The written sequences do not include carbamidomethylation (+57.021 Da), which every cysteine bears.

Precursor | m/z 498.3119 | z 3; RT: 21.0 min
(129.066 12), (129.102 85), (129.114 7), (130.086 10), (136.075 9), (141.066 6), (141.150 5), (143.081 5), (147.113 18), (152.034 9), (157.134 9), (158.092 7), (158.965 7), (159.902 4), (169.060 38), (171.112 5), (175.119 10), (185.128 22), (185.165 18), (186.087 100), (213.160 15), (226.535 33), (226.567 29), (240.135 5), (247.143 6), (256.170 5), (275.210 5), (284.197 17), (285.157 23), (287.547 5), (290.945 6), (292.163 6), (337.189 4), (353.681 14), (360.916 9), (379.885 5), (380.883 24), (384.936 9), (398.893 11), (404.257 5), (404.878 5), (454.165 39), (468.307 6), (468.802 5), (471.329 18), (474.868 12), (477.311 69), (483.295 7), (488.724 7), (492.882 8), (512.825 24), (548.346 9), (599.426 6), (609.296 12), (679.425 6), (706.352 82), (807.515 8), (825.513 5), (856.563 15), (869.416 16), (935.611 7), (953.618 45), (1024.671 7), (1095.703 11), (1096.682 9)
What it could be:
1. GQVIAAPGSIKPVKK - secure
PTMs: none; Chemical formula: C68H121N19O18; Calculated mass: 1491.9137 Da; Backbone bonds with an ion: 10 of 14; Protein match: Elongation factor Tu (FOMPIDRAFT_1022100, S8G0Q5); Measured neutral mass: 1491.914 Da
Annotation: y1 = 147.113, y2 = 275.210, y4 = 471.329, y5 = 599.426, y8 = 856.563, y9 = 953.618, y9^2+ = 477.311, y10^2+ = 512.825, y11 = 1095.703, y11^2+ = 548.346, b2 = 186.087, b3 = 285.157, y1-H2O = 129.102, y1-NH3 = 130.086, y9-H2O = 935.611, y9-H2O^2+ = 468.307, y9-NH3^2+ = 468.802, b2-NH3 = 169.060, a2 = 158.092, int AAP = 240.135, int VIA = 284.197, int PGSIK = 483.295

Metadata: Origin (species): Fomitopsis pinicola. The peptides come from proteins digested with trypsin. MS used: Orbitrap Exploris 480.